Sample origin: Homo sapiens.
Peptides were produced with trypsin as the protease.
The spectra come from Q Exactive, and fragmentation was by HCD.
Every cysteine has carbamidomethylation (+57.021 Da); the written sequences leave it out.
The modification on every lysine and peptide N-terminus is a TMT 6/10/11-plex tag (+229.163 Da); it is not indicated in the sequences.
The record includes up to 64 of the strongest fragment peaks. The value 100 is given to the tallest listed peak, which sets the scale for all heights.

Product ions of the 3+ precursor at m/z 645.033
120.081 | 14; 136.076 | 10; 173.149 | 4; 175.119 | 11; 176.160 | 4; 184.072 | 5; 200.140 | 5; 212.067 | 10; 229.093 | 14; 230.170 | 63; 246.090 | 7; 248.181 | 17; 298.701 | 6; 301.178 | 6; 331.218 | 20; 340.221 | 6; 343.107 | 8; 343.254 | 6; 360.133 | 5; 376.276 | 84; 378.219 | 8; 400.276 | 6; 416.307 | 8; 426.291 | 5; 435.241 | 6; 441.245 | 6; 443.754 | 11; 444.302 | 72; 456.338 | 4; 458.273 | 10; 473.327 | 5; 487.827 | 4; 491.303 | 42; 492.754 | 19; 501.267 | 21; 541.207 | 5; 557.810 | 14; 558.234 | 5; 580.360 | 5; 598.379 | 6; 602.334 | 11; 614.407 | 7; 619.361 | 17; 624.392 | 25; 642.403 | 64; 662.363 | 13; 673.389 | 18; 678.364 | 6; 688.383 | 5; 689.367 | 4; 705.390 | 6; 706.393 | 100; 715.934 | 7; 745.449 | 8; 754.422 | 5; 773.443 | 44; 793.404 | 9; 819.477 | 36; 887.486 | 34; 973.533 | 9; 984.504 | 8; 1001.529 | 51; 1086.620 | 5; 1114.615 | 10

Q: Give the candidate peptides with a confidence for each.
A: TLPTMNNLISQDK [high]

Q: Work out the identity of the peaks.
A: {"internal-NN": 229.093, "intact tag": 230.170, "internal-MN": 246.090, "y3-H2O^2+": 301.178, "b1": 331.218, "internal-MNN": 360.133, "y1": 376.276, "a2": 416.307, "b2-H2O": 426.291, "b2": 444.302, "y6-NH3^2+": 458.273, "y2": 491.303, "internal-PTMNN": 558.234, "y3-NH3": 602.334, "a4": 614.407, "y3": 619.361, "b4-H2O": 624.392, "b4": 642.403, "y4-H2O": 688.383, "y4-NH3": 689.367, "y4": 706.393, "a5": 745.449, "b5": 773.443, "y5": 819.477, "b6": 887.486, "a7": 973.533, "b7-NH3": 984.504, "b7": 1001.529, "a8": 1086.620, "b8": 1114.615}

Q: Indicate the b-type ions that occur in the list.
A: b1, b2, b4, b5, b6, b7 and b8.

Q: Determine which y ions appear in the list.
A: y1, y2, y3, y4 and y5.